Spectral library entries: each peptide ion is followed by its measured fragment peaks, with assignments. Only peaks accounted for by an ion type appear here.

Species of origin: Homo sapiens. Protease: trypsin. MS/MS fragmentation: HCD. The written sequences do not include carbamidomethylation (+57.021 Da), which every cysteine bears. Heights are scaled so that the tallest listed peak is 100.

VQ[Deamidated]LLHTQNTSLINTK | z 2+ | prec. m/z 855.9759
110.071; 58% = Imm-H
129.102; 26% = y1-H2O
130.086; 16% = y1-NH3
147.113; 41% = y1
188.103; 7% = int(NT-CO)
201.123; 18% = a2
216.098; 19% = int(NT)
223.155; 7% = int(LH-CO)
229.118; 100% = b2
230.150; 12% = y2-H2O
239.114; 13% = int(HT)
248.160; 44% = y2
251.150; 12% = int(LH)
342.203; 59% = b3
345.177; 17% = y3-NH3
362.203; 60% = y3
475.288; 24% = y4
510.266; 8% = b9-NH3++
553.286; 6% = b10-H2O++
564.351; 14% = a5
588.372; 22% = y5
592.346; 27% = b5
619.828; 12% = y11-H2O++
628.834; 19% = y11++
676.863; 6% = y12-NH3++
693.391; 10% = b6
821.455; 8% = b7
890.499; 12% = y8
1018.551; 9% = y9
1036.545; 7% = b9
1105.568; 21% = b10-H2O
1119.601; 36% = y10
1123.570; 11% = b10
1218.649; 21% = b11-H2O
1236.660; 12% = b11
1256.661; 21% = y11
1349.742; 7% = b12
Confidence: very high